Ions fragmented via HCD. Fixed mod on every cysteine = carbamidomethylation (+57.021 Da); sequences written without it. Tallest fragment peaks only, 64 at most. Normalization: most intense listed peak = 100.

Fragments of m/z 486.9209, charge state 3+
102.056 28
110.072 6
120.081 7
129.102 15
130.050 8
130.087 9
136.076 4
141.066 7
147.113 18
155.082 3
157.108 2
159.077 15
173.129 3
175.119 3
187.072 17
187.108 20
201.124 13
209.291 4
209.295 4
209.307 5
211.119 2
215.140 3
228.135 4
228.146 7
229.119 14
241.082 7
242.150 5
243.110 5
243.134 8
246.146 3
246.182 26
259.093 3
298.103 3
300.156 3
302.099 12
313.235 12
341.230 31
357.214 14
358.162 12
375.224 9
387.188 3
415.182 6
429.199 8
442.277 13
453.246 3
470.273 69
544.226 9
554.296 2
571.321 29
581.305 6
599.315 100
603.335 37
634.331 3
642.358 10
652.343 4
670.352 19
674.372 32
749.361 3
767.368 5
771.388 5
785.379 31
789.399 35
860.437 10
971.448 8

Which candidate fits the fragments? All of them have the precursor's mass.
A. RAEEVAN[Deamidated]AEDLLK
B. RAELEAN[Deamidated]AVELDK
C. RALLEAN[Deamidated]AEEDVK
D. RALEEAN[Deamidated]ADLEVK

Result: D, RALEEAN[Deamidated]ADLEVK. b and y ions matched to peaks: 3 for A, 12 for B, 4 for C and 14 for D.

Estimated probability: 99%
Peak labels: {"102.056": "immonium E", "129.102": "y1-H2O", "130.087": "y1-NH3", "147.113": "y1", "159.077": "int. AN[Deamidated]-CO", "187.072": "int. AN[Deamidated]", "201.124": "int. DL-CO", "211.119": "b2-NH3", "215.140": "int. LE-CO", "228.146": "b2", "229.119": "int. DL", "241.082": "int. EE-H2O", "243.134": "int. LE", "246.182": "y2", "259.093": "int. EE", "300.156": "int. ADL", "302.099": "int. N[Deamidated]AD", "313.235": "a3", "341.230": "b3", "357.214": "y3-H2O", "358.162": "int. DLE", "375.224": "y3", "415.182": "int. N[Deamidated]ADL", "429.199": "int. ADLE", "442.277": "a4", "453.246": "b4-NH3", "470.273": "b4", "571.321": "a5", "581.305": "b5-H2O", "599.315": "b5", "603.335": "y5", "642.358": "a6", "652.343": "b6-H2O", "670.352": "b6", "674.372": "y6", "767.368": "b7-H2O", "771.388": "y7-H2O", "785.379": "b7", "789.399": "y7", "860.437": "y8", "971.448": "b9"}